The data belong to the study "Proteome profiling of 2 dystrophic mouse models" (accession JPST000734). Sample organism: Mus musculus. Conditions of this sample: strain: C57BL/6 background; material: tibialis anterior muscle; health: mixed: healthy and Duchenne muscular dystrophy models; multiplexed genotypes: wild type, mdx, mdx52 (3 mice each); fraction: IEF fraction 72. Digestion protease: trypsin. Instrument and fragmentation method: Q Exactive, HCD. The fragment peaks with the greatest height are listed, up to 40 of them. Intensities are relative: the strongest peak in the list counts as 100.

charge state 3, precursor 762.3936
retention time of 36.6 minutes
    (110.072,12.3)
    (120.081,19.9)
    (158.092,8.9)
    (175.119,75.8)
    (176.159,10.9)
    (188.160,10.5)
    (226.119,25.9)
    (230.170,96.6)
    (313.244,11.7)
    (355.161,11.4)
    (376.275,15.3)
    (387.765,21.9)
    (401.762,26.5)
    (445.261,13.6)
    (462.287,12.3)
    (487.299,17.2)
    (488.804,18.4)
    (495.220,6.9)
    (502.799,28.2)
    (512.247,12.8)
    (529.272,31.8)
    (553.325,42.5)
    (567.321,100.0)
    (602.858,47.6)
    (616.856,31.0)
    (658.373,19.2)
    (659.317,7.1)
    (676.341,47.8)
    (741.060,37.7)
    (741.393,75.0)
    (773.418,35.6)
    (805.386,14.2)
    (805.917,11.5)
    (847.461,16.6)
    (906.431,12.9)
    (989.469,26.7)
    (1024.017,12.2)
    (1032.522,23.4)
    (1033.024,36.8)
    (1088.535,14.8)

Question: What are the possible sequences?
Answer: [+229.1629]-TNK[+229.1629]W[+15.9949]EVM[+15.9949]TEFPQER
Probability correct: 90%

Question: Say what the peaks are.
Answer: 567.321 is b(5)^2, 230.170 is intact tag, 175.119 is y(1), 741.393 is precursor-64^3 M+1, 676.341 is y(5), 741.060 is precursor-64^3, 529.272 is y(4), 616.856 is b(6)^2, 502.799 is b(4)^2, 989.469 is y(8)-64, 401.762 is b(3)^2, 120.081 is immonium F, 1088.535 is y(9)-64, 805.386 is y(6), 445.261 is b(2), 906.431 is y(7), 512.247 is y(4)-17, 355.161 is PQE internal, 158.092 is y(1)-17, 659.317 is y(5)-17, 495.220 is y(11)^3